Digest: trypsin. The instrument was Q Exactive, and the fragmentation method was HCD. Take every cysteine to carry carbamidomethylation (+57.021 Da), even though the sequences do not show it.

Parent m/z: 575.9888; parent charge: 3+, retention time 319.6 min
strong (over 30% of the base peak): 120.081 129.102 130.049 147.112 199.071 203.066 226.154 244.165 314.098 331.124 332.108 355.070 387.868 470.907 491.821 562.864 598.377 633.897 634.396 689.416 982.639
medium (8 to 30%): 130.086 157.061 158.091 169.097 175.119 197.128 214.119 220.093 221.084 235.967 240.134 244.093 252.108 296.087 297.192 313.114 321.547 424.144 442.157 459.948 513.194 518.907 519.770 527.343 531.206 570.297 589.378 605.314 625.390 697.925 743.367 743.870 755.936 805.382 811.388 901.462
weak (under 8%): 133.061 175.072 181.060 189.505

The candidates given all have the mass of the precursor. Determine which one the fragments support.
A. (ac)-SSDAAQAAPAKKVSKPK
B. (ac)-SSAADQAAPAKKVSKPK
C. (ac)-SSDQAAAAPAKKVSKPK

Candidate C: (ac)-SSDQAAAAPAKKVSKPK.

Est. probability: 99%
Peak assignments: 147.11 = y1 | 244.17 = y2 | 982.64 = y9 | 491.82 = y9²⁺ | 527.34 = y10²⁺ | 562.86 = y11²⁺ | 598.38 = y12²⁺ | 633.90 = y13²⁺ | 697.93 = y14²⁺ | 130.05 = b1 | 332.11 = b3 | 531.21 = b5 | 129.10 = y1-H2O | 130.09 = y1-NH3 | 226.15 = y2-H2O | 589.38 = y12-H2O²⁺ | 689.42 = y14-NH3²⁺ | 199.07 = b2-H2O | 314.10 = b3-H2O | 442.16 = b4-H2O | 513.19 = b5-H2O | 169.10 = int AP | 175.07 = int SD-CO | 203.07 = int SD | 214.12 = int AAA | 240.13 = int AAP | 244.09 = int DQ | 297.19 = int PAK | 313.11 = int SDQ-H2O | 331.12 = int SDQ | 634.40 = y13²⁺ 13C